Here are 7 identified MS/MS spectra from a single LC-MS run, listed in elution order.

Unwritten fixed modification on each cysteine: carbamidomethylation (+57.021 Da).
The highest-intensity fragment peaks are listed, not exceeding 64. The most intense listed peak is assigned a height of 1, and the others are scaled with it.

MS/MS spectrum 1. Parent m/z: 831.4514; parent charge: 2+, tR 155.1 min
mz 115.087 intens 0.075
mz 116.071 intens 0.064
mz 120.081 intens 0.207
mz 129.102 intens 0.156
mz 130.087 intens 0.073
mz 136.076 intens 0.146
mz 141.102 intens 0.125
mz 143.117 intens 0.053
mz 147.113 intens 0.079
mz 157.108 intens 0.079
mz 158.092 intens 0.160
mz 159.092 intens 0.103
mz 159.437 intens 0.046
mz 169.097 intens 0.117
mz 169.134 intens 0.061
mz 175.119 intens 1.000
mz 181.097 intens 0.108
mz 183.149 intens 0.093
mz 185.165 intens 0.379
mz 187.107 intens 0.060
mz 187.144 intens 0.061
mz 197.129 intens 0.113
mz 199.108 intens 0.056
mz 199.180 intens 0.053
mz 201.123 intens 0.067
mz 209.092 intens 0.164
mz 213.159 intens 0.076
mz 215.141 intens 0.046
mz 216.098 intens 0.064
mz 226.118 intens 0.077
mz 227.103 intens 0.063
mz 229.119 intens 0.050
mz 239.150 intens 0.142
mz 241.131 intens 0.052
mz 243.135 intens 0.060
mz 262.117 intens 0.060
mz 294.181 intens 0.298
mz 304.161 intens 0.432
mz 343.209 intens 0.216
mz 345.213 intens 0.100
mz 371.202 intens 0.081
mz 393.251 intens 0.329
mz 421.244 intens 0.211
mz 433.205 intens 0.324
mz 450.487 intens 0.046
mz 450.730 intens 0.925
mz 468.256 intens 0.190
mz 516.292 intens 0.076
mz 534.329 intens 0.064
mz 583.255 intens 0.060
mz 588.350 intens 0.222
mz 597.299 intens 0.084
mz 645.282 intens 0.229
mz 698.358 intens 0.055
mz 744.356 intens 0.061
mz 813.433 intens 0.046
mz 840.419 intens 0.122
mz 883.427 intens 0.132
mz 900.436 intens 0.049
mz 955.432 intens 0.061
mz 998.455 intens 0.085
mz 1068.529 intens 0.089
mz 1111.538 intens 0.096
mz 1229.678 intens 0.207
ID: [-17.0265]-QPLVLLDVRPDEER (0.99)
Precursor error: +5.9 ppm; Intensity explained: 61%; Order not fixed by the main ion series: Q1-P2, L3-V4, L6-D7, V8-R9, P10-D11
Assignments: 157.108 y1-H2O | 158.092 y1-NH3 | 175.119 y1 | 181.097 a2 | 185.165 LV-CO internal | 201.123 LD-CO internal | 209.092 b2 | 213.159 LV internal | 229.119 LD internal | 294.181 a3 | 304.161 y2 | 371.202 DVR internal | 393.251 a4 | 421.244 b4 | 433.205 y3 | 450.730 y7++ | 468.256 DVRP internal | 534.329 b5 | 645.282 y5 | 883.427 y7-NH3 | 998.455 y8-NH3 | 1111.538 y9-NH3 | 1229.678 b11

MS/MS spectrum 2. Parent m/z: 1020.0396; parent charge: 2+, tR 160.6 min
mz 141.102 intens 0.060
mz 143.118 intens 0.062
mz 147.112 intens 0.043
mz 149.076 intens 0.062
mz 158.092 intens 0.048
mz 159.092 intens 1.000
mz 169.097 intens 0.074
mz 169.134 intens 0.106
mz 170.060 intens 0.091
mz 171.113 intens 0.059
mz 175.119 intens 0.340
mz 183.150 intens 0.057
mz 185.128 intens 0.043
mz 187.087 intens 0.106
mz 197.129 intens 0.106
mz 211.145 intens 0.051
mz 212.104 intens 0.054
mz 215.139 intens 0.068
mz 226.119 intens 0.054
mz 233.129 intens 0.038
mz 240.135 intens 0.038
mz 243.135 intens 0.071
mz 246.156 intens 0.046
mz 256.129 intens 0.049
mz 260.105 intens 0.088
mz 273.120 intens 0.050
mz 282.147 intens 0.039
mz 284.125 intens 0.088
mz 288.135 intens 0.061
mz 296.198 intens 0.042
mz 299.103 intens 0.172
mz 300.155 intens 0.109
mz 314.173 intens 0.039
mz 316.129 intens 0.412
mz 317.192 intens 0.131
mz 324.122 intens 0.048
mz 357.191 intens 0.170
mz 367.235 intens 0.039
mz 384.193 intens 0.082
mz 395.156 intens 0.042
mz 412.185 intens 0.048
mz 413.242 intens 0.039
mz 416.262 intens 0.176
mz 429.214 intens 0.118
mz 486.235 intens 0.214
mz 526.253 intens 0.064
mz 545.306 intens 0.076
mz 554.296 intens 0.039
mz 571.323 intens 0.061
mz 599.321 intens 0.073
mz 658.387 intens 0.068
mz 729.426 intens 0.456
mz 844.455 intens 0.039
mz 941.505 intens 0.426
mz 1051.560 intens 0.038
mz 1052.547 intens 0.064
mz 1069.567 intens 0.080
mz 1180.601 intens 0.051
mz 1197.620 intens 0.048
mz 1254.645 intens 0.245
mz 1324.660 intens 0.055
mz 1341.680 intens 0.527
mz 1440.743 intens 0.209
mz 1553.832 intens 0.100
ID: GLWELVSGQQPDALEVAAR (0.99)
Precursor error: +8.0 ppm; Intensity explained: 80%; Order not fixed by the main ion series: G1-L2
Assignments: 143.118 a2 | 158.092 y1-NH3 | 159.092 W immonium | 171.113 b2 | 175.119 y1 | 185.128 AL internal | 215.139 EL-CO internal | 226.119 QP internal | 243.135 EL internal | 246.156 y2 | 273.120 SGQ internal | 284.125 PDA internal | 288.135 WE-CO internal | 300.155 DAL internal | 314.173 ALE internal | 316.129 WE internal | 317.192 y3 | 357.191 b3 | 412.185 QPDA internal | 413.242 ALEV internal | 416.262 y4 | 429.214 LWE internal | 486.235 b4 | 526.253 PDALE internal | 545.306 y5 | 571.323 a5 | 599.321 b5 | 658.387 y6 | 729.426 y7 | 844.455 y8 | 941.505 y9 | 1051.560 y10-H2O | 1052.547 y10-NH3 | 1069.567 y10 | 1180.601 y11-NH3 | 1197.620 y11 | 1254.645 y12 | 1324.660 y13-NH3 | 1341.680 y13 | 1440.743 y14 | 1553.832 y15

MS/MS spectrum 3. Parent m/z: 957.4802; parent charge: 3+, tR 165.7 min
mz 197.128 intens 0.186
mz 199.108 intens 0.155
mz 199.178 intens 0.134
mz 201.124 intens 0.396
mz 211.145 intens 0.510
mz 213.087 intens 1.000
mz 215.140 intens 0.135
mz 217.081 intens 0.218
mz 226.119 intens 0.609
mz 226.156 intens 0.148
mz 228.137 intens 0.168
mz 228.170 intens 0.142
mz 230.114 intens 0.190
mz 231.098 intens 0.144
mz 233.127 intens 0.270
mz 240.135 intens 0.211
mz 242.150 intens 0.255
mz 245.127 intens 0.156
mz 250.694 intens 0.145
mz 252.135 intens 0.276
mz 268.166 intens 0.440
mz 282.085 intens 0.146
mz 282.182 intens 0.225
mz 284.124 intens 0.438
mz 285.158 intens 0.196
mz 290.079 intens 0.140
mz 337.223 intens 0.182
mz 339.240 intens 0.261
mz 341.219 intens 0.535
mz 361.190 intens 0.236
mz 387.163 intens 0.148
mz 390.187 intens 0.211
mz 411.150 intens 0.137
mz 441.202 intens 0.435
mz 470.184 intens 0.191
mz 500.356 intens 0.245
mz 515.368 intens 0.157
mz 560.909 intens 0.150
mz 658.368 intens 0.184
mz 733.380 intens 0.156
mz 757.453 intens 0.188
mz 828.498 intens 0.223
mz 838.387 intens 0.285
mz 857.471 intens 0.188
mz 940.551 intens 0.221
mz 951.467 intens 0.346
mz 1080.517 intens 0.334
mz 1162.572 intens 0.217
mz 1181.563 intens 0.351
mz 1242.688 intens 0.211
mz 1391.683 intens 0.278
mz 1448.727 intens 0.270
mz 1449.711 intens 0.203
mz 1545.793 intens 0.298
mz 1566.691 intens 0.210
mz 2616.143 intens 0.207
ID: ADPDAPLKEPGAYPGPLTELNFWSER (0.90)
Precursor error: +9.2 ppm; Intensity explained: 34%; Order not fixed by the main ion series: A1-P3, D4-A5, P6-A12, P16-L17, N21-R26
Assignments: 226.119 PGA internal | 252.135 PGP internal | 268.166 GPL internal | 282.182 APL internal | 284.124 b3 | 339.240 PLK internal | 470.184 b5 | 838.387 y6 | 951.467 y7 | 1080.517 y8 | 1162.572 b12 | 1181.563 y9 | 1391.683 y11 | 1448.727 y12 | 1545.793 y13

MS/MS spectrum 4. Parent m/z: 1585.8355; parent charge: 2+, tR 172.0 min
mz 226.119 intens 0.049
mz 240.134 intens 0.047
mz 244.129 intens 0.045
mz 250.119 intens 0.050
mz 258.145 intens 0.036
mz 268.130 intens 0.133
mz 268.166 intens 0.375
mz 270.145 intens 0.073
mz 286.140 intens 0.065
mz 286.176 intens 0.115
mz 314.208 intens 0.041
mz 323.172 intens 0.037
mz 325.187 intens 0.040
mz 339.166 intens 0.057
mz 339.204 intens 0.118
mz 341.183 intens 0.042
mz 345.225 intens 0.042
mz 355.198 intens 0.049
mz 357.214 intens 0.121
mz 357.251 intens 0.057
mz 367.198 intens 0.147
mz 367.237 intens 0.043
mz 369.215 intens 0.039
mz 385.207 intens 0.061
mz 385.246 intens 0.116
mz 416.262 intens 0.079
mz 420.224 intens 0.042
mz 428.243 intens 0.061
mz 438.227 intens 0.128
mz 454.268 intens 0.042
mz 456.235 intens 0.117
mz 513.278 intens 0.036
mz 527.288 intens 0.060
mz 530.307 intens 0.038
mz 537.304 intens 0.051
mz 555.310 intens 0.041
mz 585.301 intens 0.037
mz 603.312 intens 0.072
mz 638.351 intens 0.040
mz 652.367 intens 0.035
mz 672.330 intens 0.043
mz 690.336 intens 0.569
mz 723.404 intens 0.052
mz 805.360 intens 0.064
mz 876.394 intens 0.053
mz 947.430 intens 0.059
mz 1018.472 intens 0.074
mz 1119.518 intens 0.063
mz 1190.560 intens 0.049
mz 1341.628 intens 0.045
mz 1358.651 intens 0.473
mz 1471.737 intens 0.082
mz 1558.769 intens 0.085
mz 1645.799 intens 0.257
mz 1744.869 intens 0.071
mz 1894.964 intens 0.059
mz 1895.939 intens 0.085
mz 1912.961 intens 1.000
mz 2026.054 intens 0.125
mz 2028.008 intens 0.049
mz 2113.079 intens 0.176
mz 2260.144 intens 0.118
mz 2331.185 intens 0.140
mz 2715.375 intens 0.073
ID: ATLVAPTSVAFSLPAVSSLPAATAAADCNAAVR (0.99)
Precursor error: +3.9 ppm; Intensity explained: 81%; Order not fixed by the main ion series: A1-L3, P6-V9, P14-A15, P20-A21, A31-R33
Assignments: 226.119 AAT-H2O internal | 240.134 PAA internal | 244.129 AAT internal | 258.145 SVA internal | 268.130 PTS-H2O internal | 268.166 b3-H2O | 270.145 APT internal | 286.140 PTS internal | 286.176 b3 | 314.208 TLV internal | 341.183 PAAT internal | 345.225 y3 | 355.198 PAVS internal | 357.251 a4 | 367.237 b4-H2O | 369.215 VAPT internal | 385.207 PTSV internal | 385.246 b4 | 416.262 y4 | 513.278 y5-NH3 | 530.307 y5 | 555.310 PAVSSL internal | 603.312 PTSVAF internal | 690.336 y6 | 723.404 b8-H2O | 805.360 y7 | 876.394 y8 | 947.430 y9 | 1018.472 y10 | 1119.518 y11 | 1190.560 y12 | 1341.628 y14-NH3 | 1358.651 y14 | 1471.737 y15 | 1558.769 y16 | 1645.799 y17 | 1744.869 y18 | 1894.964 y20-H2O | 1895.939 y20-NH3 | 1912.961 y20 | 2026.054 y21 | 2113.079 y22 | 2260.144 y23 | 2331.185 y24 | 2715.375 y28

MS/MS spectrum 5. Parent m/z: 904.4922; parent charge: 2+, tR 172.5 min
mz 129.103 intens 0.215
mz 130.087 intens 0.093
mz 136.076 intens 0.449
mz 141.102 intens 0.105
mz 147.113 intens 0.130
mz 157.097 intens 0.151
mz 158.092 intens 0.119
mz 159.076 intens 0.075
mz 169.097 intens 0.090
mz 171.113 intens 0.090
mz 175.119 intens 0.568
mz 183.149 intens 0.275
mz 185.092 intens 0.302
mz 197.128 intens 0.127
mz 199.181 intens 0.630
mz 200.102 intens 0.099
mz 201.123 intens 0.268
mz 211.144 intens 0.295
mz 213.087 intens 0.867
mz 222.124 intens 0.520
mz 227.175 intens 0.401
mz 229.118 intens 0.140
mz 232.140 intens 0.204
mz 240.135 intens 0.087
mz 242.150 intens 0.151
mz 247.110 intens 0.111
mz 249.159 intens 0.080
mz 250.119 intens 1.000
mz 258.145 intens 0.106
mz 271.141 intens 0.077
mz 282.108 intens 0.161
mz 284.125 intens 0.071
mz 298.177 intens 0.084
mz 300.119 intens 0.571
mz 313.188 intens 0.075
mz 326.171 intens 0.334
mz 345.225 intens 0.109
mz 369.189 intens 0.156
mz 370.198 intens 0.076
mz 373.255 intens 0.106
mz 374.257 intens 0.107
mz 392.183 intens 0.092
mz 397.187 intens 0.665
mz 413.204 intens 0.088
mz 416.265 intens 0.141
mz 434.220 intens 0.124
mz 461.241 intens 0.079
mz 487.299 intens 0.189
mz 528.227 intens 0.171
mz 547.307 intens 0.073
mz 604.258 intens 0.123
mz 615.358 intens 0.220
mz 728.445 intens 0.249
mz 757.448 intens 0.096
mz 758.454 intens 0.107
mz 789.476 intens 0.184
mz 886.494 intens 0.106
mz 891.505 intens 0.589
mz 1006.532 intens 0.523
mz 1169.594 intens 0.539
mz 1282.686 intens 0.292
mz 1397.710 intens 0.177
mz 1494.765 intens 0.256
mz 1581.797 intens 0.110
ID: LLSPDLYDYLQAAIGR (0.99)
Precursor error: +10.1 ppm; Intensity explained: 51%; Order not fixed by the main ion series: none
Assignments: 136.076 Y immonium | 158.092 y1-NH3 | 175.119 y1 | 199.181 a2 | 227.175 b2 | 232.140 y2 | 242.150 AIG internal | 271.141 QAA internal | 282.108 SPD-H2O internal | 298.177 LSP internal | 300.119 SPD internal | 313.188 LQA internal | 326.171 PDL internal | 345.225 y3 | 392.183 DLY internal | 413.204 LSPD internal | 416.265 y4 | 487.299 y5 | 604.258 PDLYD internal | 615.358 y6 | 728.445 y7 | 891.505 y8 | 1006.532 y9 | 1169.594 y10 | 1282.686 y11 | 1397.710 y12 | 1494.765 y13 | 1581.797 y14

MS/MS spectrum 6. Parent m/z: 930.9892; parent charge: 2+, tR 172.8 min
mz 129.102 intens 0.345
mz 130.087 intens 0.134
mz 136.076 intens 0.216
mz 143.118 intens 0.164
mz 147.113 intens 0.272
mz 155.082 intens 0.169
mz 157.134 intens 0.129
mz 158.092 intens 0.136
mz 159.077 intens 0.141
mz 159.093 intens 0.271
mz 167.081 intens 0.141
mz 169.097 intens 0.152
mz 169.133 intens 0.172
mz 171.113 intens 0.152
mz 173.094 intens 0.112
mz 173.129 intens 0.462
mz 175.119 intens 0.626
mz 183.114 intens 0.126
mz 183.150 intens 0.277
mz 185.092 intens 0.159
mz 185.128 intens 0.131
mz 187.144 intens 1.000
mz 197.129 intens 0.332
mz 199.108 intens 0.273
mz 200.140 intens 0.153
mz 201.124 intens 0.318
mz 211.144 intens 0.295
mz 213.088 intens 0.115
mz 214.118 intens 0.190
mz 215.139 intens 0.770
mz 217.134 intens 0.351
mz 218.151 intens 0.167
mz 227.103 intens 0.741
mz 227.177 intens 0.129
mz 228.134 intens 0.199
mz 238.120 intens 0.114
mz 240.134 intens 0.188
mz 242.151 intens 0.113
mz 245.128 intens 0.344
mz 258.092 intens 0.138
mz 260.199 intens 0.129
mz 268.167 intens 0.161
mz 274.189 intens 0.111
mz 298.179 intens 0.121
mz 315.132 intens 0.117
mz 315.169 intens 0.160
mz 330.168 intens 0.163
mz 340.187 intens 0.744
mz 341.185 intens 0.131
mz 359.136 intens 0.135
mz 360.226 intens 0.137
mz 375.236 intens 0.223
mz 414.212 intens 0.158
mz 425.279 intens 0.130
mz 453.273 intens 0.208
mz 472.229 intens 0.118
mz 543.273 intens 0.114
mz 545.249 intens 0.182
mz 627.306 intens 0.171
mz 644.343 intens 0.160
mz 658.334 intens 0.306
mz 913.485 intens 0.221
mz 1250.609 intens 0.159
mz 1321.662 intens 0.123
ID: IPELLETIQADMFAAAK (0.90)
Precursor error: -3.5 ppm; Intensity explained: 21%; Order not fixed by the main ion series: I1-P2, L5-F13
Assignments: 129.102 y1-H2O | 130.087 y1-NH3 | 147.113 y1 | 183.150 a2 | 200.140 y2-H2O | 201.124 y2-NH3 | 211.144 b2 | 218.151 y2 | 340.187 b3 | 360.226 y4 | 425.279 a4 | 453.273 b4

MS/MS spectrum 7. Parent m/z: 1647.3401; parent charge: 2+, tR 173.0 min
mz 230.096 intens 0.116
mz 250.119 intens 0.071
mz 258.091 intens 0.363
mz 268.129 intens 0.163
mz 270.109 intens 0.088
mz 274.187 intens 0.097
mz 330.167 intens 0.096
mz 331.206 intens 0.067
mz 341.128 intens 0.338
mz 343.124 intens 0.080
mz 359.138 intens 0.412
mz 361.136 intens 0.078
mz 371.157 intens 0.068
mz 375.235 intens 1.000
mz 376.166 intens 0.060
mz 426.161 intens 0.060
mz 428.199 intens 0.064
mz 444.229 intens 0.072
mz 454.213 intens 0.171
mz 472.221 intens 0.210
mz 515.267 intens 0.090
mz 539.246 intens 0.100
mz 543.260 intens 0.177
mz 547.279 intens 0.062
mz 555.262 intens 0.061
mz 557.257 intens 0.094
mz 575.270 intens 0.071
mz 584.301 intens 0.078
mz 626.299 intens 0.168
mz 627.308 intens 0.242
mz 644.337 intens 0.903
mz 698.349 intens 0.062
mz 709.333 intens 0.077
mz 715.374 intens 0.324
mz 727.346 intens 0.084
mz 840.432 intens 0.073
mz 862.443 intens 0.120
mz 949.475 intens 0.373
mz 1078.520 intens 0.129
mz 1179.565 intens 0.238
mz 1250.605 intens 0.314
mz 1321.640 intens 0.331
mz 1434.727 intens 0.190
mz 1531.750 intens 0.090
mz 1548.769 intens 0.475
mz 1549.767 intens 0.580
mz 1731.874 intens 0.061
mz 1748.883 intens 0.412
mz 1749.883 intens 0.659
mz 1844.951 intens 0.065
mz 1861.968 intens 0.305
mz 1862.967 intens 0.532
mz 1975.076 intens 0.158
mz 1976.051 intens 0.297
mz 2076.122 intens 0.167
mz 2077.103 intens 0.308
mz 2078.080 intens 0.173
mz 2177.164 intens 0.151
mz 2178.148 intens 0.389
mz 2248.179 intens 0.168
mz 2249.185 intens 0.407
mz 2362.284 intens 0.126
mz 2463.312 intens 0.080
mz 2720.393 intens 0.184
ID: TLDSGTPCTLATTLLTVNLAATESFAPGDTVR (0.99)
Precursor error: +4.8 ppm; Intensity explained: 75%; Order not fixed by the main ion series: T1-D3, S4-T6, P7-L10, T12-L14, T16-V17, G28-D29, V31-R32
Assignments: 230.096 PC-CO internal | 258.091 PC internal | 270.109 PGD internal | 274.187 y2 | 330.167 b3 | 341.128 TPC-H2O internal | 359.138 TPC internal | 361.136 DSGT internal | 371.157 PGDT internal | 375.235 y3 | 472.221 PCTL internal | 543.260 PCTLA internal | 547.279 y5 | 557.257 b6-H2O | 575.270 b6 | 627.308 y6-NH3 | 644.337 y6 | 698.349 y7-NH3 | 715.374 y7 | 862.443 y8 | 949.475 y9 | 1078.520 y10 | 1179.565 y11 | 1250.605 y12 | 1321.640 y13 | 1434.727 y14 | 1531.750 y15-NH3 | 1548.769 y15 | 1549.767 y15 iso1 | 1748.883 y17 | 1749.883 y17 iso1 | 1844.951 y18-NH3 | 1861.968 y18 | 1862.967 y18 iso1 | 2177.164 y21 | 2248.179 y22 | 2249.185 y22 iso1

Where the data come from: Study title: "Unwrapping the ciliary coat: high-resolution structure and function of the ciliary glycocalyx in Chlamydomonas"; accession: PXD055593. Material from Chlamydomonas reinhardtii was analysed. Isolated cilia lysed in Tris/SDS buffer with sonication, 60 µg protein digested with trypsin and desalted; nano-LC on a 50 cm C18 column, Q Exactive HF, in-source collision-induced dissociation MS/MS for N-glycopeptide identification. Sample conditions: strain: M32; genotype: wild type; material: isolated cilia. The protein sample was treated with trypsin for digestion. Acquisition: HCD on Q Exactive HF.